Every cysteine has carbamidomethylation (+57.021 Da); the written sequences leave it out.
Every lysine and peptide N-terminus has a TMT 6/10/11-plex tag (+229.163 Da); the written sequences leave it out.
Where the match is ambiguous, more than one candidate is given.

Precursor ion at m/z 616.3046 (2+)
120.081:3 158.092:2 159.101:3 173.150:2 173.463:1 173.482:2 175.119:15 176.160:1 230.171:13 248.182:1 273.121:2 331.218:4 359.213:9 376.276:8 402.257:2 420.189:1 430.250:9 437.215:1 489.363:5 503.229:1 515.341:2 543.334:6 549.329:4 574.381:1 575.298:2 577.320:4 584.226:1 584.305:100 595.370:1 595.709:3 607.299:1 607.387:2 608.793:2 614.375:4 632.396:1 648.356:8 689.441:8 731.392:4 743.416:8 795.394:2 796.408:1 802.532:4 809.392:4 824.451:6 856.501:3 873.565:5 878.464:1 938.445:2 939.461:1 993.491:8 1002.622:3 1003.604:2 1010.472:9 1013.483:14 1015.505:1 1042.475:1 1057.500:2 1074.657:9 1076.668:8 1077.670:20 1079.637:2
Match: EAFAM(ox)FDR (prob. 99%)
PTMs: oxidation on M5
Molecular formula: C52[13C]4H83N12[15N]O16S
Explained intensity: 55%
Order not fixed by the main ion series: F6-D7
Labelled peaks:
| m/z | ion |
|---|---|
| 120.081 | imm. F |
| 158.092 | y(1)-NH3 |
| 175.119 | y(1) |
| 230.171 | tag ion |
| 273.121 | y(2)-NH3 |
| 331.218 | a(1) |
| 359.213 | b(1) |
| 402.257 | a(2) |
| 420.189 | y(3)-NH3 |
| 430.250 | b(2) |
| 437.215 | y(3) |
| 549.329 | a(3) |
| 577.320 | b(3) |
| 584.305 | parent-CH4SO++ |
| 607.299 | parent-H2O++ |
| 648.356 | b(4) |
| 731.392 | b(5)-CH4SO |
| 795.394 | b(5) |
| 809.392 | y(7)-CH4SO |
| 878.464 | b(6)-CH4SO |
| 993.491 | b(7)-CH4SO |
Probably co-isolated: EAIAEIK, 2+, precursor 616.39. Ions: y(1) 376.276, y(2) 489.363, b(3) 543.334, b(4) 614.375, y(4) 689.441, b(5) 743.416, b(6) 856.501, y(6) 873.565

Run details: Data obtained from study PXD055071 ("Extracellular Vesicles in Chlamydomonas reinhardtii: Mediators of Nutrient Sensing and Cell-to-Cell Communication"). Organism: Chlamydomonas reinhardtii. Cells grown in TAP or nitrogen-free TAP under continuous light at 25 °C; extracellular vesicles isolated from culture medium and proteins analysed by LC-MS/MS on an Orbitrap Fusion. Protein cleavage by trypsin. Fragmentation by HCD; spectra measured on Orbitrap Fusion.